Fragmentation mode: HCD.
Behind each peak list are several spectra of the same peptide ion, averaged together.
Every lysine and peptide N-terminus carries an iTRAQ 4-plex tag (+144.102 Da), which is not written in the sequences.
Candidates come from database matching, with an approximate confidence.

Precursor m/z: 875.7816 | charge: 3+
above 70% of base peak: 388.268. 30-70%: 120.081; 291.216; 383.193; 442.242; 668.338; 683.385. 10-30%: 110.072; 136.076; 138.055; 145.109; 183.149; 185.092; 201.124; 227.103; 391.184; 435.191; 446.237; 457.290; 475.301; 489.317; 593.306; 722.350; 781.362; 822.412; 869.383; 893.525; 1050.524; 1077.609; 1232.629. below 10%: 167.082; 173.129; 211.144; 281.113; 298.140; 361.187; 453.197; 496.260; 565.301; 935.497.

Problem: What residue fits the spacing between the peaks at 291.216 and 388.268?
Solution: The spacing comes out at 97.052. That corresponds to proline (P), residue mass 97.053.

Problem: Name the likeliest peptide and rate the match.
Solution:
#1 APEPEPGLDLSLSPSPLPES[+79.9663]PK (99%)

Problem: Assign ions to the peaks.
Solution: 145.109 = tag ion | 167.082 = SP-H2O internal | 173.129 = LS-CO internal | 183.149 = PL-CO internal | 185.092 = SP internal | 201.124 = LS internal | 211.144 = PL internal | 227.103 = PE internal | 291.216 = y1 | 383.193 = PGLD internal | 388.268 = y2 | 391.184 = y5 2+ | 442.242 = b3 | 453.197 = PEPE internal | 457.290 = y3-H3PO4 | 668.338 = b5 | 683.385 = y5-H3PO4 | 781.362 = y5 | 822.412 = b7 | 893.525 = y7-H3PO4 | 935.497 = b8 | 1050.524 = b9 | 1077.609 = y9-H3PO4 | 1232.629 = b11-H2O

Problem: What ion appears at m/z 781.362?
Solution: The annotation at m/z 781.362 is y5, which stands for the last 5 residues (PESPK), charge 1+.

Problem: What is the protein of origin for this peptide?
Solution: Protein phosphatase 1 regulatory subunit 35 (Ppp1r35, Q9D8C8), residues 34 to 55.

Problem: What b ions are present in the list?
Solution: b3, b5, b7, b8 and b9.